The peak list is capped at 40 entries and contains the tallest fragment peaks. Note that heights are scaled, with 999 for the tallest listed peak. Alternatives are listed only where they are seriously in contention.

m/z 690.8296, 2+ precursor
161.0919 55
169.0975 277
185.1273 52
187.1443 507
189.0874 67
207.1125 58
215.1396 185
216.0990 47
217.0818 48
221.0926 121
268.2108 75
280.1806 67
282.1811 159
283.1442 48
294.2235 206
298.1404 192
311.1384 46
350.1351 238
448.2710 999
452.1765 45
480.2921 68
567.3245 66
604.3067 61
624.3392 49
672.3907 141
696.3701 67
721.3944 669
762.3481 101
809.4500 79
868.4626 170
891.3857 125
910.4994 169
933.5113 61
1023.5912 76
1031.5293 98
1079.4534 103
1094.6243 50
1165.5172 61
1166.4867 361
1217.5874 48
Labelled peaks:
* 721.3944 = y7
* 350.1351 = b3
* 294.2235 = y2
* 868.4626 = y8
* 221.0926 = b2
* 1031.5293 = y9
* 567.3245 = y5
* 624.3392 = y6
* 1217.5874 = y11
* 216.0990 = GTG internal
Top candidate: YGEYFPGTGDLR[Label:13C(6)] 0.99
Chemical formula: C57[13C]6H87N15O20
Error: -0.5 ppm
Intensity explained: 28%
Bonds covered: 8 of 11

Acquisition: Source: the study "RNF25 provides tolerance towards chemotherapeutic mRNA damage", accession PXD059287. The sample derives from Homo sapiens. The sample: strain: HAP1; material: cells; dose: 5 µM; time: 4 hours; extract: diGly (ubiquitin remnant) peptide enrichment. Digested with trypsin. Spectra were acquired by HCD fragmentation; the instrument was Q Exactive Plus.